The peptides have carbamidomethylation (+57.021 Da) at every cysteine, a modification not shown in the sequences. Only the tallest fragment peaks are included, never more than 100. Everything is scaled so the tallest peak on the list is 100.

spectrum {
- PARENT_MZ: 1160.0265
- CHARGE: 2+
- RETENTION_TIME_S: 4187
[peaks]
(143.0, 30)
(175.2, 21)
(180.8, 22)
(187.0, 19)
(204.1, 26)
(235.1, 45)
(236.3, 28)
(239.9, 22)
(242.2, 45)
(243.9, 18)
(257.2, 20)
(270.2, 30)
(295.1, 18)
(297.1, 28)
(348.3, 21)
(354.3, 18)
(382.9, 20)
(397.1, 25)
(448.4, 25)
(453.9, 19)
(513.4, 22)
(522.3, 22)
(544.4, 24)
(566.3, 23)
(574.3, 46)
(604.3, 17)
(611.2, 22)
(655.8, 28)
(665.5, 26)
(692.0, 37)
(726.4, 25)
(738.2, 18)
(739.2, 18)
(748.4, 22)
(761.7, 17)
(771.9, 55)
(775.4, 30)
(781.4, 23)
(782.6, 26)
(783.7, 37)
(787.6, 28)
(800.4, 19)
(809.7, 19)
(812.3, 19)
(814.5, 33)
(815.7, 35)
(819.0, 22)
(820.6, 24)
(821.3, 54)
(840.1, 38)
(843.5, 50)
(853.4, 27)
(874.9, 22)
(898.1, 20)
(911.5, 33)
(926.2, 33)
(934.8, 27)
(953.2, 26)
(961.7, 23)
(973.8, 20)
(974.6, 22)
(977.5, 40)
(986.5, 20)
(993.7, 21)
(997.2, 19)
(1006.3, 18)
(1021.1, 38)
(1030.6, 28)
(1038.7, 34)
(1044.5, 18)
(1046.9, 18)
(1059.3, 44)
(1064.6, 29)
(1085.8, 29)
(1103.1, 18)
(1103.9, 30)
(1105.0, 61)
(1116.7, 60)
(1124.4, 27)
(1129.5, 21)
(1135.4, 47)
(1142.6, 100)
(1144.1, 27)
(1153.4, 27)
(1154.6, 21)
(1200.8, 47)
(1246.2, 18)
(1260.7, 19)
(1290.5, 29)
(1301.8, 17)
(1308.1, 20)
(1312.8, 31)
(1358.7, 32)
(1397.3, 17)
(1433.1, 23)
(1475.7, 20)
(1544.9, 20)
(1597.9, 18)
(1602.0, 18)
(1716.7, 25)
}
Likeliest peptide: SFIQQNGWSASCYTDSAGALR (probable)
Chemical formula: C99H147N29O34S; Monoisotopic mass: 2318.0386 Da; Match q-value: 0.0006; Precursor neutral mass: 2318.038 Da; Residues whose order the peaks leave open: S9-A10, S11-D15, S16-L20
Peak identities: 175.2 = y_1, 235.1 = b_2, 270.2 = y_2-H2O, 348.3 = b_3, 448.4 = a_4, 574.3 = y_6, 604.3 = b_5, 775.4 = b_7, 961.7 = b_8, 986.5 = y_18²⁺, 1030.6 = b_9-H2O, 1116.7 = y_20²⁺, 1200.8 = y_11, 1358.7 = y_13, 1544.9 = y_14, 1602.0 = y_15

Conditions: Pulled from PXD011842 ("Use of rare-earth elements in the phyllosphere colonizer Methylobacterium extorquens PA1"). Taxonomy: Methylorubrum extorquens PA1. Sample details: strain: PA1; material: bacterial cells; setting: in planta (Arabidopsis thaliana phyllosphere). Peptides were produced with trypsin as the protease. Measured on Orbitrap Fusion (HCD). The fragment scans are low resolution (about ±0.5 m/z).